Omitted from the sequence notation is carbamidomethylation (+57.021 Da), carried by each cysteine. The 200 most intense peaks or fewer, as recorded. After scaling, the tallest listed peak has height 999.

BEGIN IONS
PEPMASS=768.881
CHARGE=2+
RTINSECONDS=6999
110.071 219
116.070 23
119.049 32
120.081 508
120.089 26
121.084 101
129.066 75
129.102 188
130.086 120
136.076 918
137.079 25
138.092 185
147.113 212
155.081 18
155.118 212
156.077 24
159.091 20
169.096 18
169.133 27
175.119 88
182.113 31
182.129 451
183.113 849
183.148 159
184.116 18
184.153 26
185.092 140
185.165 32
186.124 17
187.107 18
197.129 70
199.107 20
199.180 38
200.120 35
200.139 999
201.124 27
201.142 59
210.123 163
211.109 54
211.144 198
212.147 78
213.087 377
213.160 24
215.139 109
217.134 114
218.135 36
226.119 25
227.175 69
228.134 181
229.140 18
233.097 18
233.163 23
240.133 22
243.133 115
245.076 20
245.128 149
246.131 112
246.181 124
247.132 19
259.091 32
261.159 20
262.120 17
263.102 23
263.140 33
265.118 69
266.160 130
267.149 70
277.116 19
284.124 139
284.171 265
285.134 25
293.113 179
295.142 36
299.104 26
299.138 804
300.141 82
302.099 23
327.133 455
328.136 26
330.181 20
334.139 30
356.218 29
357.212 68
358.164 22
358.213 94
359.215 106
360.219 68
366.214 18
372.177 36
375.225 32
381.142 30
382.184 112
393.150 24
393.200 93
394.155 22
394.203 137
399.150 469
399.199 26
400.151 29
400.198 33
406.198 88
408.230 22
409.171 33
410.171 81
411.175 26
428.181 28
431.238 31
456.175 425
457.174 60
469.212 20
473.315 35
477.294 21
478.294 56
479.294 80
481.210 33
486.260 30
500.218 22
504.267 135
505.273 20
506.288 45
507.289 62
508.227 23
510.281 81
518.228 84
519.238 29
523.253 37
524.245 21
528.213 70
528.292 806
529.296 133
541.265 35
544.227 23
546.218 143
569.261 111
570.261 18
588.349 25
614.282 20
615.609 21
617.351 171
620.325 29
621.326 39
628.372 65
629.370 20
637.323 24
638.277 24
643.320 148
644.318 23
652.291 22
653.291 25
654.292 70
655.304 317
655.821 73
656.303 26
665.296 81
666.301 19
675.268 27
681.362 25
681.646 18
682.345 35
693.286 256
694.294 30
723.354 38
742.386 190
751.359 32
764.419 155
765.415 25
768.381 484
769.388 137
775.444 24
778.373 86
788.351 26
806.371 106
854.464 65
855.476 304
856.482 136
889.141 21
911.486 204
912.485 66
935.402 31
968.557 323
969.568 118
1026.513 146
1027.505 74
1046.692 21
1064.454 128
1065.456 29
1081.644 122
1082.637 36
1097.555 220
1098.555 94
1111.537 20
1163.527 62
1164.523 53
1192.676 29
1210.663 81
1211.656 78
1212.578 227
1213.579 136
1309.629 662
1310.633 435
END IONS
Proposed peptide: QVPDADFFIEEVK
Assignment confidence: 99%
Alternative assignments: none in contention
Theoretical neutral mass: 1535.7508 Da | Intensity explained: 32% | Bond coverage: 11 of 12 | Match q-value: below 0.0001 | Species: Mytilus edulis | Order not fixed by the main ion series: Q1-V2
Peak annotations: 200.139 (a2); 1309.629 (y11); 120.081 (imm. F); 399.150 (internal-PDAD); 1310.633 (y11+i); 693.286 (internal-PDADFF); 1212.578 (y10); 1097.555 (y9); 147.113 (y1); 911.486 (y7); 129.102 (y1-H2O); 228.134 (b2); 617.351 (y5); 210.123 (b2-H2O); 764.419 (y6); 1026.513 (y8); 546.218 (internal-PDADF); 284.124 (internal-PDA); 1213.579 (y10+i); 504.267 (y4); 246.181 (y2); 130.086 (y1-NH3); 121.084 (imm. F+i); 1098.555 (y9+i); 410.171 (internal-DFF); 357.212 (y3-H2O); 912.485 (y7+i); 201.142 (a2+i); 211.109 (b2-NH3); 523.253 (internal-DFFI); 372.177 (internal-IEE); 481.210 (internal-ADFF); 375.225 (y3); 694.294 (internal-PDADFF+i); 334.139 (internal-ADF); 486.260 (y4-H2O); 400.151 (internal-PDAD+i); 411.175 (internal-DFF+i); 302.099 (internal-DAD); 408.230 (internal-FFI); 358.164 (internal-EEV); 505.273 (y4+i); 229.140 (b2+i)
Probable second peptide in the scan: YYEIILVDPFHK, charge 2, m/z 768.91; its peaks: 284.171 (y2); 327.133 (b2); 431.238 (y3); 456.175 (b3); 528.292 (y4); 569.261 (b4); 643.320 (y5); 682.345 (b5); 742.386 (y6); 855.476 (y7); 968.557 (y8); 1081.644 (y9)

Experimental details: Sampled organism(s): Mytilus edulis. The sample: material: digestive gland mitochondria; extract: phosphoprotein enrichment; treatment: hypoxia-reoxygenation (10 min anoxia, 15 min reoxygenation). Protease used: trypsin. The experiment used Q Exactive as its mass spectrometer.